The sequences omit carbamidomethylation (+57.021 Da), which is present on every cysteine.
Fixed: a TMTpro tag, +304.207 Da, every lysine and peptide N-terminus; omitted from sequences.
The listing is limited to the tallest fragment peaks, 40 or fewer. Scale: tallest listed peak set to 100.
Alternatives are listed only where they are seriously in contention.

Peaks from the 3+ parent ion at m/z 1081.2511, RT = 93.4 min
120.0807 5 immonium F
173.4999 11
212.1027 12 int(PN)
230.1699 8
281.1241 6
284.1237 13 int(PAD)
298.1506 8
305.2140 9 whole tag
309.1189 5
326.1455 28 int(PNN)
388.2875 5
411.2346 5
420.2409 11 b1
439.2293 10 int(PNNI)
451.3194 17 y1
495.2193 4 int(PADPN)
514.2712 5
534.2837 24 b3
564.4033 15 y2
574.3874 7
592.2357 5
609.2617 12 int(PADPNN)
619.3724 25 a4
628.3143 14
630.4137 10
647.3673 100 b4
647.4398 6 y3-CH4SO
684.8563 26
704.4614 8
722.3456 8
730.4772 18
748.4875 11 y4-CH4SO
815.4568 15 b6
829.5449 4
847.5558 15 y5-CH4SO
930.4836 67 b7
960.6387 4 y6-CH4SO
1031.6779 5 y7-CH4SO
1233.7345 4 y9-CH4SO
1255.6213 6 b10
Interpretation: DGGIPADPNNIFLSTGASDAIVTM(ox)LK, probability 0.90
Modified residues: oxidation on M24
Molecular formula: C130[13C]14H235N31[15N]4O46S
Precursor mass error: +3.6 ppm
Cleavages seen: 8 of 25
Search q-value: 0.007
Order not shown by the fragments: P5-A6, P8-N10, I11-M24

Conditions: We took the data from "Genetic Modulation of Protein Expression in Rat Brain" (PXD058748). Organism(s): Rattus norvegicus. The sample: material: whole brain. Protease used: trypsin. Instrument: Orbitrap Fusion, HCD.